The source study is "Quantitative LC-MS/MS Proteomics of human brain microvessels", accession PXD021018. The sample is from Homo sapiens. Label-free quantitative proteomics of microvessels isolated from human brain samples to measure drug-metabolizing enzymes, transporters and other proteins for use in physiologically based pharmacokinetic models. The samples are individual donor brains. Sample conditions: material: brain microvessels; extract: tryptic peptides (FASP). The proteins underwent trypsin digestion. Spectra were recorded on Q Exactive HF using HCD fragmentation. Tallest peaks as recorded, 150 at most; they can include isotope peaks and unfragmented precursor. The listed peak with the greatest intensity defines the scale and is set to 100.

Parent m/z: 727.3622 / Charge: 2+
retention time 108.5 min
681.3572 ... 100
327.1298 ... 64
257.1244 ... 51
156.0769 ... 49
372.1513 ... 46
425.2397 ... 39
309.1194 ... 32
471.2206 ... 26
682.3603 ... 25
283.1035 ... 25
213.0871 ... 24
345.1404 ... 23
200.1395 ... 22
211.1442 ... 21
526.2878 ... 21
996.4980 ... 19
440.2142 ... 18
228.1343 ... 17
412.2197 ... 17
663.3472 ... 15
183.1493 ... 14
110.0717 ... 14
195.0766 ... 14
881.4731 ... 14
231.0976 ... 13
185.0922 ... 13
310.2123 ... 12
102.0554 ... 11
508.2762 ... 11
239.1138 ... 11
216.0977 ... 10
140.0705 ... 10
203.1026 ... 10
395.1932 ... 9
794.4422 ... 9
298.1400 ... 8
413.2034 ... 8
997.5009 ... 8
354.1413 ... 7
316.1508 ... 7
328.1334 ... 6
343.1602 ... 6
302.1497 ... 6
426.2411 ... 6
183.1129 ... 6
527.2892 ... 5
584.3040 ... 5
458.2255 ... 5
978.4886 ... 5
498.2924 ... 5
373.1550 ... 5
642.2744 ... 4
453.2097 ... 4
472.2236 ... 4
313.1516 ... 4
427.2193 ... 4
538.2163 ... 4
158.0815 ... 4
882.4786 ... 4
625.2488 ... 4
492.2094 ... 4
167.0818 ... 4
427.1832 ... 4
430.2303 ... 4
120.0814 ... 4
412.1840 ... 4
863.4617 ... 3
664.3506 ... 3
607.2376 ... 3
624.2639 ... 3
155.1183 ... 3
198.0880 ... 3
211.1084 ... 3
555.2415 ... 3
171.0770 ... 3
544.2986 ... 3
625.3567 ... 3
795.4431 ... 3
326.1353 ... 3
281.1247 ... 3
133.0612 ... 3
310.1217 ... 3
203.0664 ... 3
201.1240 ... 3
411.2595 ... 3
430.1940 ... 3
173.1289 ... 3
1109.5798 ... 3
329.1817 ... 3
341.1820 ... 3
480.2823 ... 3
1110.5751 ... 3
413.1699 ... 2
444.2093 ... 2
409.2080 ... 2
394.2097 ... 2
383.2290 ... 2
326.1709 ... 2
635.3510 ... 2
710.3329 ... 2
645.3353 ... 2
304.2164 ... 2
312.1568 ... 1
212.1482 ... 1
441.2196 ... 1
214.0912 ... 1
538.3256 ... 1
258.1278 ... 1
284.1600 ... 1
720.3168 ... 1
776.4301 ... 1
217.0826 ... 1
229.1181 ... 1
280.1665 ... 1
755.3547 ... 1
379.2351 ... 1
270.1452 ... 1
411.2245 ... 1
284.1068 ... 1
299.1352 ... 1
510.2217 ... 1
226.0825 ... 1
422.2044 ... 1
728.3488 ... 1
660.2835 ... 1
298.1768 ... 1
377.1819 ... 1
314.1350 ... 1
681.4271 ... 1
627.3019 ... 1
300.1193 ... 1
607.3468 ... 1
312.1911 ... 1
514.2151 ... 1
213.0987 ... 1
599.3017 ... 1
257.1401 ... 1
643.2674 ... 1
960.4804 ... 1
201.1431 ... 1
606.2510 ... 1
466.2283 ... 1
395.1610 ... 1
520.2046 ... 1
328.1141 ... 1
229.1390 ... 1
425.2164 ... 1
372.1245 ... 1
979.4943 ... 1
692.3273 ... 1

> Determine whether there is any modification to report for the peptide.
None to report.

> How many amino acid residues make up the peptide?
The peptide has 13 residues.

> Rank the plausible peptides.
ETNLDSLPLVDTH
Assignment confidence: 99%

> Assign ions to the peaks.
a1 102.0554
Imm-H 110.0717
y1 156.0769
internal-SL-28 173.1289
internal-SL-18 183.1129
internal-LP-28 183.1493
internal-TN-18 198.0880
internal-NL-28 200.1395
internal-SL 201.1240
internal-NL-28 isotope 201.1431
internal-DS 203.0664
a2 203.1026
internal-LP 211.1442
internal-LP isotope 212.1482
b2-18 213.0871
b2-18 isotope 214.0912
internal-TN 216.0977
internal-DT 217.0826
internal-NL 228.1343
internal-LD 229.1181
internal-NL isotope 229.1390
b2 231.0976
y2-18 239.1138
y2 257.1244
y2 isotope 258.1278
internal-SLP-18 280.1665
internal-LDS-18 298.1400
internal-SLP 298.1768
internal-PLV 310.2123
internal-LDS 316.1508
b3-18 327.1298
b3-17 328.1141
b3-18 isotope 328.1334
internal-TNL 329.1817
y6^2 341.1820
internal-NLD 343.1602
b3 345.1404
y3-18 354.1413
y3 372.1513
y3 isotope 373.1550
internal-SLPL 411.2595
internal-DSLP 413.2034
internal-PLVD 425.2397
internal-PLVD isotope 426.2411
internal-NLDS 430.1940
a4 430.2303
b4-18 440.2142
b4-18 isotope 441.2196
internal-TNLD 444.2093
y4-18 453.2097
b4 458.2255
y4 471.2206
y4 isotope 472.2236
internal-PLVDT 526.2878
internal-PLVDT isotope 527.2892
b5-18 555.2415
y5 584.3040
b6-18 642.2744
b6 660.2835
y6-18 663.3472
y6-18 isotope 664.3506
y6 681.3572
y6 isotope 682.3603
b7-18 755.3547
y7-18 776.4301
y7 794.4422
y7 isotope 795.4431
y8-18 863.4617
y8 881.4731
y8 isotope 882.4786
y9-18 978.4886
y9-18 isotope 979.4943
y9 996.4980
y9 isotope 997.5009
y10 1109.5798
y10 isotope 1110.5751

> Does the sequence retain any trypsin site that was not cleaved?
There are none.